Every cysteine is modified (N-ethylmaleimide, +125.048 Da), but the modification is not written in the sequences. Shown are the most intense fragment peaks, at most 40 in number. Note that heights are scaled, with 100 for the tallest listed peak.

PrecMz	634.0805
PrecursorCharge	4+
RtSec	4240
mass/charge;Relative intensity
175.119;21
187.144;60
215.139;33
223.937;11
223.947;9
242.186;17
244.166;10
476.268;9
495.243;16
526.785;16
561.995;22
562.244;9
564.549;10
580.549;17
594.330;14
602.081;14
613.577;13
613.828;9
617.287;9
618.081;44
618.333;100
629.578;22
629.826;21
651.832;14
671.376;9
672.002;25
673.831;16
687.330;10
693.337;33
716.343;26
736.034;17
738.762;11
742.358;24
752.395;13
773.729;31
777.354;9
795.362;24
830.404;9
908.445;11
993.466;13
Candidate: TIIKHEQTVHLLKDEM(+15.99)M(+15.99)AAHR
Certainty: highly likely, 90%
Alternatives: n/a
Bond coverage: 8 of 20; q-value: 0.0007
Explained peaks:
175.12 → y1
187.14 → a2
215.14 → b2
242.19 → internal-IK
476.27 → b8 2+
495.24 → y12 3+
580.55 → y19 4+
594.33 → b10 2+
617.29 → y10 2+
618.08 → precursor-CH4SO 4+
618.33 → precursor-CH4SO 4+ M+1
629.58 → precursor-H2O 4+
629.83 → precursor-NH3 4+
673.83 → y11 2+
693.34 → y17 3+
736.03 → y18 3+
742.36 → y12 2+
773.73 → y19 3+

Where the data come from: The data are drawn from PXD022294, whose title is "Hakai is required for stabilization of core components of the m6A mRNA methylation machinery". The specimen is from Drosophila melanogaster. Sample details: strain: S2R+; material: cells; genotype: control knockdown (lacZ dsRNA). The protease used was trypsin. Instrument used: Q Exactive Plus. Fragmentation used: HCD.